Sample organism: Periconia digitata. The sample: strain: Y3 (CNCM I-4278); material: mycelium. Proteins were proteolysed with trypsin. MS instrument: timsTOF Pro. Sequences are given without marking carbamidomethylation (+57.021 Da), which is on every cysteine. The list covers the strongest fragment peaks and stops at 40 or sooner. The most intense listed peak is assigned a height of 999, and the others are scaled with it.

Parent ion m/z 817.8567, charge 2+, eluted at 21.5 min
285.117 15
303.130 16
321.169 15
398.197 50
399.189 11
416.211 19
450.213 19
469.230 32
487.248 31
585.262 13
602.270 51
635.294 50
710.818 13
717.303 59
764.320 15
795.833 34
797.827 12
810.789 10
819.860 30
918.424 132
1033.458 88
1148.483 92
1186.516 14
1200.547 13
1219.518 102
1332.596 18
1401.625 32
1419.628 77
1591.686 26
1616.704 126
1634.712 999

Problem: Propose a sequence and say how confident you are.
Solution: SQSIADDPWGQESSK, confident

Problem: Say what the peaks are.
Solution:
285.117	b3-18
303.130	b3
321.169	y3
398.197	b4-18
399.189	b4-17
416.211	b4
450.213	y4
469.230	b5-18
487.248	b5
602.270	b6
635.294	y6
717.303	b7
918.424	y8
1033.458	y9
1148.483	y10
1219.518	y11
1332.596	y12
1401.625	y13-18
1419.628	y13
1634.712	precursor

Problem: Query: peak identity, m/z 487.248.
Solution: The m/z 487.248 peak is b5, meaning the first 5 residues (SQSIA), charge 1+.